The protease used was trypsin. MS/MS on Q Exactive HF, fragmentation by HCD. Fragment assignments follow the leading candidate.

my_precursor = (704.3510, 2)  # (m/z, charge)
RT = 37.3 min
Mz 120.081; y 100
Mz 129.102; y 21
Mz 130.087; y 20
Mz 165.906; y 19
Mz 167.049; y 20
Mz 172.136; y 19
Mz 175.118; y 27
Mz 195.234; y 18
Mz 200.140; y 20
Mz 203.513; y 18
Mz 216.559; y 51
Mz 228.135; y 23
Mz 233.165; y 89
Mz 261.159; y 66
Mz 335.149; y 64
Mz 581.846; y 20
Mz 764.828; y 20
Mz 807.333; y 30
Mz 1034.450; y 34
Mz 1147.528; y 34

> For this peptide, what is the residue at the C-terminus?
Arginine [R].

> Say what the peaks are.
175.118: y1
335.149: y2
807.333: y6
1034.450: y8
1147.528: y9
261.159: b2
233.165: a2
200.140: LN-CO internal
228.135: LN internal
120.081: imm F

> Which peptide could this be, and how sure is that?
FLLNIDELDC(+57.02)R
Est. probability: 0.99
Close rivals: none in contention